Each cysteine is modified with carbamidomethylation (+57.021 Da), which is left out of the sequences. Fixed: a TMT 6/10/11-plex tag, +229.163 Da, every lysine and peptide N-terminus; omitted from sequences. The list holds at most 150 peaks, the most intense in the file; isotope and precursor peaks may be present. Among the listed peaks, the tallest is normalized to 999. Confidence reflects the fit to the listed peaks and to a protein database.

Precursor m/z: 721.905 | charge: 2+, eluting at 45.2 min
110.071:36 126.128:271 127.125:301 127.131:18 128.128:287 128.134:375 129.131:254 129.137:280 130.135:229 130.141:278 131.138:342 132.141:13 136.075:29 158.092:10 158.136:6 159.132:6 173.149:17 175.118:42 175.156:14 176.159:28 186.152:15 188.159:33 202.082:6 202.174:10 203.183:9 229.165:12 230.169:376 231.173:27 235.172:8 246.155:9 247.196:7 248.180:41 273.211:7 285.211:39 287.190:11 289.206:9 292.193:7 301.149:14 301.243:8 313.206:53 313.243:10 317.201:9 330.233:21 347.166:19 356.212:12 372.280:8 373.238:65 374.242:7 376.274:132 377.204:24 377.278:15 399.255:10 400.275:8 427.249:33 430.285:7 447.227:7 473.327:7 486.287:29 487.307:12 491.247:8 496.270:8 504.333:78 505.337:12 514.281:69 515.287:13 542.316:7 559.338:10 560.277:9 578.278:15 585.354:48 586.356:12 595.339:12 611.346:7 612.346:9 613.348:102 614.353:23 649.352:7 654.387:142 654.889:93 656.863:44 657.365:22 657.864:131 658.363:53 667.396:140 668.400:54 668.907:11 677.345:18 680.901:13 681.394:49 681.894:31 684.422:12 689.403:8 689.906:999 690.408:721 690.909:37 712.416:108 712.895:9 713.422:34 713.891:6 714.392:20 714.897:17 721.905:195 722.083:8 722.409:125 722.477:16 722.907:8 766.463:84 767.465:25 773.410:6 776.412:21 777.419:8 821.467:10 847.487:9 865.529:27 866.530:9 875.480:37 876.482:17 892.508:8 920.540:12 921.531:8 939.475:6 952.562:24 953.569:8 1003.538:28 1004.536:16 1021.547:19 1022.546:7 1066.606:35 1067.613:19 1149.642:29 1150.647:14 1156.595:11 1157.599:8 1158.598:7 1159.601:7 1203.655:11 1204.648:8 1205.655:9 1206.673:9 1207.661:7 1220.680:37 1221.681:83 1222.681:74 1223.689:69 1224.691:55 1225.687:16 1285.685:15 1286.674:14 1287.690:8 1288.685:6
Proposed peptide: M[+15.9949]NSVVYQK
Confidence: near certain, 99%
Lower-ranked matches: -
Mods: oxidation on M1 | Share of listed intensity explained: 76% | Bonds covered: 7 of 7 | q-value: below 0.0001 | Protein match: Protein PRRC2C (Prrc2c, Q3TLH4) | Protein positions: 2654-2661 | Order not shown by the fragments: none
Explained peaks:
| m/z | ion |
|---|---|
| 376.274 | y1 +K |
| 504.333 | y2 +Q |
| 667.396 | y3 +Y |
| 766.463 | y4 +V |
| 865.529 | y5 +V |
| 952.562 | y6 +S |
| 1066.606 | y7 +N |
| 377.204 | b1 +M[+15.9949] |
| 491.247 | b2 +N |
| 578.278 | b3 +S |
| 677.345 | b4 +V |
| 776.412 | b5 +V |
| 939.475 | b6 +Y |
| 487.307 | y2-NH3 |
| 427.249 | b2-CH4SO |
| 514.281 | b3-CH4SO |
| 613.348 | b4-CH4SO |
| 712.416 | b5-CH4SO |
| 875.480 | b6-CH4SO |
| 1003.538 | b7-CH4SO |
| 649.352 | a4 |
| 689.906 | prec-CH4SO²⁺ |
| 712.895 | prec-H2O²⁺ |
| 721.905 | prec²⁺ |
| 136.075 | Imm-Y |
| 230.169 | tag ion |
| 126.128 | reporter |
| 127.125 | reporter |
| 127.131 | reporter |
| 128.128 | reporter |
| 128.134 | reporter |
| 129.131 | reporter |
| 129.137 | reporter |
| 130.135 | reporter |
| 130.141 | reporter |
| 131.138 | reporter |
| 132.141 | reporter+i |
| 231.173 | tag ion+i |
| 377.278 | y1+i |
| 505.337 | y2+i |
| 515.287 | b3-CH4SO+i |
| 614.353 | b4-CH4SO+i |
| 668.400 | y3+i |
| 690.408 | prec-CH4SO²⁺+i |
| 690.909 | prec-CH4SO²⁺+2i |
| 713.422 | b5-CH4SO+i |
| 722.409 | prec²⁺+i |
| 722.907 | prec²⁺+2i |
| 767.465 | y4+i |
| 777.419 | b5+i |
| 866.530 | y5+i |
| 876.482 | b6-CH4SO+i |
| 953.569 | y6+i |
| 1004.536 | b7-CH4SO+i |
| 1067.613 | y7+i |

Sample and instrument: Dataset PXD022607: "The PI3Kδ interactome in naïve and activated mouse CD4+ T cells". The sample originates from Mus musculus. The sample: material: CD4+ T cell blasts; extract: streptavidin affinity purification; mixed: p110δ-AviTag vs control pull-down, unstimulated vs TCR-stimulated. The protease used was trypsin. Spectra were acquired by HCD fragmentation; the instrument was Q Exactive Plus.